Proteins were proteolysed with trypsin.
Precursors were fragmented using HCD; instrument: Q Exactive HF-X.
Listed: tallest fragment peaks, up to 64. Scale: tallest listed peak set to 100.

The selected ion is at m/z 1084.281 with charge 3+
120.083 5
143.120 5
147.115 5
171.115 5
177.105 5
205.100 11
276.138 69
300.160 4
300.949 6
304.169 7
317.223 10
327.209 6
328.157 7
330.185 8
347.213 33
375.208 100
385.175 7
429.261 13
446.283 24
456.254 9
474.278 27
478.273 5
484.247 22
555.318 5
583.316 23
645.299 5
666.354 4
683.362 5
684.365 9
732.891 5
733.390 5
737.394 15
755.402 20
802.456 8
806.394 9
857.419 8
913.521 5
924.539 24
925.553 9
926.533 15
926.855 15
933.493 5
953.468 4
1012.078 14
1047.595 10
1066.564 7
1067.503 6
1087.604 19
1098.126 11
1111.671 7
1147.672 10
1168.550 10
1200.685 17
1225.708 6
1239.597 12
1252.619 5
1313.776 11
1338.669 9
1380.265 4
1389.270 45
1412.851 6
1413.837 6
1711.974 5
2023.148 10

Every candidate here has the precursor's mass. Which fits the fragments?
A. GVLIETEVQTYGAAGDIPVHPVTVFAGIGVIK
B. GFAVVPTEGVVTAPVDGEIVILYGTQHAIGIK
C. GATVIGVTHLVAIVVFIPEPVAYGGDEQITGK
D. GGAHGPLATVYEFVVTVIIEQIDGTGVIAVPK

GFAVVPTEGVVTAPVDGEIVILYGTQHAIGIK, candidate B. Matched b and y ions stand at 1 for A, 17 for B, 3 for C and 2 for D.

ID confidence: 99%
Annotated peaks: 147.12 y1 +K, 317.22 y3 +GI, 924.54 y9, 1087.60 y10 +Y, 1200.69 y11 +L, 1313.78 y12 +I, 1412.85 y13 +V, 2023.15 y19, 1012.08 y19(2+), 1047.60 y20(2+) +A, 1098.13 y21(2+) +T, 1225.71 y24(2+) +GVV, 1389.27 y27(2+) +PTE, 205.10 b2 +GF, 276.14 b3 +A, 375.21 b4 +V, 474.28 b5 +V, 1380.27 y27-H2O(2+), 177.11 a2, 347.21 a4, 446.28 a5, 143.12 int(AV-CO), 171.12 int(AV), 300.16 int(GEI), 328.16 int(PTE), 385.18 int(PTEG), 484.25 int(PTEGV), 583.32 int(PTEGVV), 120.08 F immonium